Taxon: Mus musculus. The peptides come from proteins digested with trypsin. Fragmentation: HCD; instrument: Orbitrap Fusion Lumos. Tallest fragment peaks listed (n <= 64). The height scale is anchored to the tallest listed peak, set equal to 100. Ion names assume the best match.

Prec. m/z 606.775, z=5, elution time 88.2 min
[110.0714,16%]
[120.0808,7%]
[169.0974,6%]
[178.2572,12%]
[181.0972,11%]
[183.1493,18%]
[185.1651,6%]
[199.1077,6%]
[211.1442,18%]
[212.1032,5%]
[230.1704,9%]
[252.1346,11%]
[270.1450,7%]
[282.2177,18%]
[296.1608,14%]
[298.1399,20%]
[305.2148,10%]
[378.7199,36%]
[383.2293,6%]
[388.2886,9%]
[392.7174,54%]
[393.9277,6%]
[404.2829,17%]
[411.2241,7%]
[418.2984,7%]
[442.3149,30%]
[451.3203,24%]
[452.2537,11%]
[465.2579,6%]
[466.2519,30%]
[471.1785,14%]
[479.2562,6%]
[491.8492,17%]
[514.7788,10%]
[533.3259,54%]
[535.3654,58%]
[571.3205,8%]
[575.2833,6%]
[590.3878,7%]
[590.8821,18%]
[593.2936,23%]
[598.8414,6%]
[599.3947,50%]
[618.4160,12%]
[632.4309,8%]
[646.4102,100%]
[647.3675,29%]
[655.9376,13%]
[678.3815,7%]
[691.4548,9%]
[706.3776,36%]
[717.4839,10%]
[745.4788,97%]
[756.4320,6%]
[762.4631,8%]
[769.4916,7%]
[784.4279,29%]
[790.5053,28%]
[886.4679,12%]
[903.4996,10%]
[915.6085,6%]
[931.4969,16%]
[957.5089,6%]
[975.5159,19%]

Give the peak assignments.
451.3203  y1
442.3149  y2++
491.8492  y3++
535.3654  y4++
599.3947  y5++
655.9376  y6++
691.4548  y7++
790.5053  y9++
762.4631  y16+++
404.2829  b1
533.3259  b2
646.4102  b3
745.4788  b4
590.3878  y5-H2O++
590.8821  y5-NH3++
618.4160  a3
717.4839  a4
169.0974  internal PA
181.0972  internal PT-H2O
183.1493  internal IP-CO
199.1077  internal PT
211.1442  internal IP
252.1346  internal TPA-H2O
270.1450  internal TPA
296.1608  internal PPT
298.1399  internal PAE
383.2293  internal IPTA
411.2241  internal PAEI
593.2936  internal PPTPAE
305.2148  whole tag

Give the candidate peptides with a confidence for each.
(tmtpro)-VELVPPTPAEIPTAIQSVK(tmtpro)K(tmtpro), probability 99%

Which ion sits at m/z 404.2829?
m/z 404.2829 is b1: the first residue (V), charge 1+.

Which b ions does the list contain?
b1, b2, b3 and b4.